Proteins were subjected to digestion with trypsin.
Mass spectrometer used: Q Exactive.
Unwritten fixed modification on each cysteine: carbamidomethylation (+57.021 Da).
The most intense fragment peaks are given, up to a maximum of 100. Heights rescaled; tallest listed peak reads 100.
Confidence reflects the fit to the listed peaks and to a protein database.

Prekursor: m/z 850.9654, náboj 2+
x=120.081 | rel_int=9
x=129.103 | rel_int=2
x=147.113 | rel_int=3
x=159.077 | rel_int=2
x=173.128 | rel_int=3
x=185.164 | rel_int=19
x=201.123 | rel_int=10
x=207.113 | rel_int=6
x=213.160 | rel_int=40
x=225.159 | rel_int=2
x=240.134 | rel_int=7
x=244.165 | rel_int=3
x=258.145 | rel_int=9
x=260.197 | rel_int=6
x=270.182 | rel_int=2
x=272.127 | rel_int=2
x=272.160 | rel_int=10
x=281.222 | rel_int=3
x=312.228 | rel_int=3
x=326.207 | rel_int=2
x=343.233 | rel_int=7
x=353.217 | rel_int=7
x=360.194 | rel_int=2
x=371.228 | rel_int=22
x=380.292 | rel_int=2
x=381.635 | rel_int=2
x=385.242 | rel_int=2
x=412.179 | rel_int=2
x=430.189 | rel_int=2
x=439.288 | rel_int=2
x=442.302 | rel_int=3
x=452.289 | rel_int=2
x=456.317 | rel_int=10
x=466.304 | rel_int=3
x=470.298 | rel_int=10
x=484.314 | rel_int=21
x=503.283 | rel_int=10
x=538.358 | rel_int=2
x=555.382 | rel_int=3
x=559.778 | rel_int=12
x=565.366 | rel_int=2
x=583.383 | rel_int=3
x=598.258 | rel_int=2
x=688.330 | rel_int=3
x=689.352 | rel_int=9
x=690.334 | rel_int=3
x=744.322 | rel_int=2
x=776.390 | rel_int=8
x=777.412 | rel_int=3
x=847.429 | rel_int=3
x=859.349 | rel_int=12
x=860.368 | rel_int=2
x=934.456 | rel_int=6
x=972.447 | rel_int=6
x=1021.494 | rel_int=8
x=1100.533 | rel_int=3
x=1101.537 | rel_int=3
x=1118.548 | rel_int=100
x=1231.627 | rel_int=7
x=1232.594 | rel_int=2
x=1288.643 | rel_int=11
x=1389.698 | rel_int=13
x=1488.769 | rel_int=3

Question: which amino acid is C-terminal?
Lysine, symbol K.

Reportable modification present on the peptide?
None.

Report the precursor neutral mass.
1699.916 Da, which is the difference m/z − 1.00728 multiplied by 2.

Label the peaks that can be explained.
y1-H2O	129.103
y1	147.113
int TG	159.077
int VT-CO	173.128
a2	185.164
int VT	201.123
b2	213.160
int VTG-H2O	240.134
int VTG	258.145
y2	260.197
int TGL	272.160
b3	312.228
int LVTG	371.228
a5	442.302
b5-H2O	452.289
b5	470.298
y4	503.283
y10++	559.778
b6-H2O	565.366
b6	583.383
y6	776.390
y7	847.429
y8	934.456
y9	1021.494
y10-H2O	1100.533
y10-H2O isotope	1101.537
y10	1118.548
y11	1231.627
y12	1288.643
y13	1389.698
y14	1488.769

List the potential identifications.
{"VLVTGLPSSASWQDLK": "99%"}

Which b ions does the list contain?
b2, b3, b5 and b6.

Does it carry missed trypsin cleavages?
None were missed.

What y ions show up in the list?
y1, y2, y4, y6, y7, y8, y9, y10, y11, y12, y13 and y14.